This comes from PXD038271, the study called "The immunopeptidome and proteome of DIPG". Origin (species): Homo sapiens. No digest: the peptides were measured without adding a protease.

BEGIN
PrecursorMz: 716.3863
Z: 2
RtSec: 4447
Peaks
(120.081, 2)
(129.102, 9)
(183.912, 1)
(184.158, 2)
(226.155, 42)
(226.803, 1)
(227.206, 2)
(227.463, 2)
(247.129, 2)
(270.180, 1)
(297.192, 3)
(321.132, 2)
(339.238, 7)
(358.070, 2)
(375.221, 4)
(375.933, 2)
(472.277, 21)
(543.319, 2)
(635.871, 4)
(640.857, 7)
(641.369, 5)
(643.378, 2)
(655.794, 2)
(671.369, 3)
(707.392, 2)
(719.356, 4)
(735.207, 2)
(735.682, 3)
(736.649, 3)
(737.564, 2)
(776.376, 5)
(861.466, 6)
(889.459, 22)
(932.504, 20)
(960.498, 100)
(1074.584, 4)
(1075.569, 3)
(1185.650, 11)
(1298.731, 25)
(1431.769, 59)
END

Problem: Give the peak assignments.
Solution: 120.081 -> imm F | 226.155 -> int(PK) | 247.129 -> y2 | 297.192 -> int(APK) | 339.238 -> int(PKL) | 375.221 -> y3 | 472.277 -> y4 | 543.319 -> y5 | 719.356 -> b5 | 776.376 -> b6 | 861.466 -> a7 | 889.459 -> b7 | 932.504 -> a8 | 960.498 -> b8 | 1185.650 -> b10 | 1298.731 -> b11 | 1431.769 -> parent

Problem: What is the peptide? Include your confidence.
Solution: [+42.0106]-MFRIEGLAPKLD (99%)